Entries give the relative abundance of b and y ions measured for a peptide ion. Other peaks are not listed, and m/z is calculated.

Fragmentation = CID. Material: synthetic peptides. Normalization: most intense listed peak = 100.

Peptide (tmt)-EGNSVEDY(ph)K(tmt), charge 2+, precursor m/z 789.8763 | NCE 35
960.447 = 100 (b7)
619.305 = 93 (y2)
845.420 = 47 (b6)
716.378 = 25 (b5)
734.332 = 22 (y3)
1220.540 = 19 (y8)
962.443 = 15 (y5)
359.213 = 14 (b1)
530.277 = 14 (b3)
617.309 = 14 (b4)
1049.475 = 13 (y6)
376.276 = 9 (y1)
1203.477 = 7 (b8)
416.234 = 4 (b2)
863.375 = 4 (y4)
1163.518 = 4 (y7)

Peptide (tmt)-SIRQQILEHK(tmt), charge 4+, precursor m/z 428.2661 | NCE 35
599.361 = 100 (b8^2+)
376.276 = 73 (y1)
257.171 = 51 (y2^2+)
534.840 = 50 (b7^2+)
478.298 = 49 (b6^2+)
445.596 = 47 (b9^3+)
513.335 = 26 (y2)
421.756 = 19 (b5^2+)
562.835 = 7 (y7^2+)
642.377 = 6 (y3)
293.697 = 5 (b3^2+)
378.234 = 5 (y4^2+)
430.286 = 5 (b2)
375.559 = 4 (y7^3+)
321.692 = 3 (y3^2+)
357.727 = 3 (b4^2+)
434.776 = 3 (y5^2+)
586.387 = 3 (b3)
317.202 = 2 (b1)
465.287 = 2 (y9^3+)
498.806 = 2 (y6^2+)
188.642 = 1 (y1^2+)
667.891 = 1 (b9^2+)

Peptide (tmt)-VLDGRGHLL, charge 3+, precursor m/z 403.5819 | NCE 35
482.780 = 100 (b7^2+)
326.698 = 40 (y6^2+)
557.350 = 22 (b3)
539.322 = 21 (b8^2+)
245.186 = 5 (y2)
384.212 = 2 (y7^2+)
385.740 = 2 (b5^2+)
132.102 = 1 (y1)
329.239 = 1 (b1)
442.323 = 1 (b2)